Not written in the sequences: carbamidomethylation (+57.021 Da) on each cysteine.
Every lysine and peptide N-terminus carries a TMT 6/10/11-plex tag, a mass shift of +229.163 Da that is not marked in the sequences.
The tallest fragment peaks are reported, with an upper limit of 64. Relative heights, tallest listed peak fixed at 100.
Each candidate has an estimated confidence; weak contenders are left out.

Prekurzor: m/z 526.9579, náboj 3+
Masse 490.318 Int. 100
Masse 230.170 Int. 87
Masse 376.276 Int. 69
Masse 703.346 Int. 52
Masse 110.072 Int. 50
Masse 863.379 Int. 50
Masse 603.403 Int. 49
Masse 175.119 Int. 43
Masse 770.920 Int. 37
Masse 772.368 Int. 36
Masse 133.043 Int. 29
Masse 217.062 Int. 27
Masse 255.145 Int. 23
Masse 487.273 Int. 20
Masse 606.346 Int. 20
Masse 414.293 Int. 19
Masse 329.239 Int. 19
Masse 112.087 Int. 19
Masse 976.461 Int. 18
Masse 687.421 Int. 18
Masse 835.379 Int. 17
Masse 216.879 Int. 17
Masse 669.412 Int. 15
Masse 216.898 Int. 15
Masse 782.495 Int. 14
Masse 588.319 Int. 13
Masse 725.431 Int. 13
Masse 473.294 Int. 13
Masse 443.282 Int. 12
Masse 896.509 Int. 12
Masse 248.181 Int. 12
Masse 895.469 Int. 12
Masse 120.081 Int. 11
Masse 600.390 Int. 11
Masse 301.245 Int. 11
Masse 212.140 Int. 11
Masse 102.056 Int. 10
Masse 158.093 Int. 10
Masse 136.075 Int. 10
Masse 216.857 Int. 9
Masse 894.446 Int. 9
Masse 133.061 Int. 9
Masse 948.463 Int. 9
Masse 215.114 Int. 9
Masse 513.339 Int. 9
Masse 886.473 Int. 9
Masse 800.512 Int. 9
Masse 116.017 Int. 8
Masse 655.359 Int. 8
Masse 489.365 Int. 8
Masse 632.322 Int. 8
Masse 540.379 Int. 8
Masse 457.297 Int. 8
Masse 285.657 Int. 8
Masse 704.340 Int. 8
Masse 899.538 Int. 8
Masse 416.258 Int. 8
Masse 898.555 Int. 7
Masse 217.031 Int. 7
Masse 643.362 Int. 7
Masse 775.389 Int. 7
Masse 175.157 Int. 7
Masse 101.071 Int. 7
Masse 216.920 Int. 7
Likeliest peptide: QETDCLLNK
Certainty: 99%
Modified residues: only the fixed ones | Elemental formula: C61[13C]8H117N15[15N]2O22S | Cleavages seen: 7 of 8 | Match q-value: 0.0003 | Observed mass: 1577.852 Da
Interpreted peaks: 376.276 -> y1, 490.318 -> y2, 603.403 -> y3, 487.273 -> b2, 588.319 -> b3, 703.346 -> b4, 863.379 -> b5, 976.461 -> b6, 473.294 -> y2-NH3, 835.379 -> a5, 948.463 -> a6, 101.071 -> Q immonium, 102.056 -> E immonium, 133.043 -> C(cam) immonium, 230.170 -> cleaved tag

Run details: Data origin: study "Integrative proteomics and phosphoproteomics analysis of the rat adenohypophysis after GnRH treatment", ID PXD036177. Derived from Rattus norvegicus. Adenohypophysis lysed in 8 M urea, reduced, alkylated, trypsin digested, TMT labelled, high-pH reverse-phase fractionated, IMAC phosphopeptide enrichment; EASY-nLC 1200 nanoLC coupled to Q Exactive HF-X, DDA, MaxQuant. The sample: material: adenohypophysis; multiplexed conditions: negative control and GnRH (gonadorelin) treated. For digestion, trypsin was used. The fragments were produced by HCD.